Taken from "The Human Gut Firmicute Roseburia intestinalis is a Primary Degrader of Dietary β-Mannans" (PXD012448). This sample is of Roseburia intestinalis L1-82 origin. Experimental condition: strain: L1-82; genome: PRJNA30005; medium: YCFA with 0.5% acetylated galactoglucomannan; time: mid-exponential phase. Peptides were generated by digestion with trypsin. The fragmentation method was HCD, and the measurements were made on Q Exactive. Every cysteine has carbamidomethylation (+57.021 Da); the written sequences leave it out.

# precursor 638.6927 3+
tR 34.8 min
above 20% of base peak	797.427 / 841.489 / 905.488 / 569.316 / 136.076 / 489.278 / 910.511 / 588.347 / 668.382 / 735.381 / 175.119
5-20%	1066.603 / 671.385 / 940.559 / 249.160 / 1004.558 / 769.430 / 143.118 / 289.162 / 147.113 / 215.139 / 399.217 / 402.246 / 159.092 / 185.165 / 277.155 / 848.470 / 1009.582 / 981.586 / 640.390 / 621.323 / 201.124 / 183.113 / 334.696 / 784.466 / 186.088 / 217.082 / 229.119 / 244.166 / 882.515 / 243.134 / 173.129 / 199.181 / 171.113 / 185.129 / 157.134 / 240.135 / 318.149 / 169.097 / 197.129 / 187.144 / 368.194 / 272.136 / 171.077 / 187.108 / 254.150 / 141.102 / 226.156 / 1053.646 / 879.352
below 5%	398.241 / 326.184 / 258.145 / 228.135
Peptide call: VRGAANVEIVGLM[Oxidation]VSLNR
Probability: 99%
Precursor mass error: +2.4 ppm; Backbone bonds with an ion: 12 of 17; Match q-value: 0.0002; Observed mass: 1913.056 Da; Order taken from the database: V1-N6
Marked peaks: 143.118 (int. GL-CO), 169.097 (int. VS-H2O), 171.113 (int. GL), 173.129 (int. SL-CO), 175.119 (y1), 183.113 (int. SL-H2O), 186.088 (int. AN), 187.108 (int. VS), 201.124 (int. SL), 215.139 (int. EI-CO), 228.135 (int. LN), 229.119 (int. VE), 243.134 (int. EI), 272.136 (y2-NH3), 289.162 (y2), 318.149 (int. GLM[Oxidation]), 326.184 (b7-NH3^2+), 334.696 (b7^2+), 368.194 (y6^2+), 399.217 (b8^2+), 402.246 (y3), 489.278 (y4), 569.316 (b6), 588.347 (y5), 640.390 (a7), 668.382 (b7), 671.385 (y6-CH4SO), 735.381 (y6), 769.430 (a8), 784.466 (y7-CH4SO), 797.427 (b8), 841.489 (y8-CH4SO), 848.470 (y7), 882.515 (a9), 905.488 (y8), 910.511 (b9), 940.559 (y9-CH4SO), 981.586 (a10), 1004.558 (y9), 1009.582 (b10), 1053.646 (y10-CH4SO), 1066.603 (b11)